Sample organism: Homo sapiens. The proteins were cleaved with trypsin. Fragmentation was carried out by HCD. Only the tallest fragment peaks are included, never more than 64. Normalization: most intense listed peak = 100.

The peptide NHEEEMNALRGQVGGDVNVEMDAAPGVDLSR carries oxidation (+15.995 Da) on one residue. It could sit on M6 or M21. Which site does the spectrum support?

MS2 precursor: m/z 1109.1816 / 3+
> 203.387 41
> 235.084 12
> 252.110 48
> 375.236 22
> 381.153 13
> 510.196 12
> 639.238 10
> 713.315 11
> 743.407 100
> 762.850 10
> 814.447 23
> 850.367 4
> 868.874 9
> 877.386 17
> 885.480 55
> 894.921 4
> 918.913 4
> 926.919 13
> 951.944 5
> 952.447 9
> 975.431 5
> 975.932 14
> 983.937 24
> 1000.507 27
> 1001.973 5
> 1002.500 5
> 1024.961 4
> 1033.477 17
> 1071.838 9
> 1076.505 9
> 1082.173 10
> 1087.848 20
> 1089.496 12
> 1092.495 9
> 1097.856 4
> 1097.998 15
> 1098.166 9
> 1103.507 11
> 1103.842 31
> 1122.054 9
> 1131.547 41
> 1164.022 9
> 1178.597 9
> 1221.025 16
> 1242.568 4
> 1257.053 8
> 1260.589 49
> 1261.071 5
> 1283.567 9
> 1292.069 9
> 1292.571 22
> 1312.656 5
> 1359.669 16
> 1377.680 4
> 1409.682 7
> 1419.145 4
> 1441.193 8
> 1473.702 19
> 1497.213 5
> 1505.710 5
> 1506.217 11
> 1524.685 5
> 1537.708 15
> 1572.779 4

The modification is on M6: NHEEEM(+15.99)NALRGQVGGDVNVEMDAAPGVDLSR. The ions b18^2 at 983.937, y11 at 1131.547 and y12 at 1260.589 fit M6 and not M21.

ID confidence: high
Fragment annotation:
375.236: y3
743.407: y7
814.447: y8
885.480: y9
1000.507: y10
1131.547: y11
1260.589: y12
1359.669: y13
1473.702: y14
1572.779: y15
1537.708: y29^2
252.110: b2
381.153: b3
510.196: b4
639.238: b5
713.315: b12^2
1524.685: b13
762.850: b13^2
877.386: b16^2
926.919: b17^2
983.937: b18^2
1033.477: b19^2
1097.998: b20^2
1221.025: b22^2
1292.069: b24^2
1242.568: y12-H2O
1505.710: y29-CH4SO^2
235.084: b2-NH3
868.874: b16-NH3^2
975.431: b18-NH3^2
1024.961: b19-NH3^2
1283.567: b24-NH3^2
1087.848: precursor-CH4SO^3
1103.507: precursor-NH3^3
1103.842: precursor-NH3^3 13C
1292.571: b24^2 13C
1506.217: y29-CH4SO^2 13C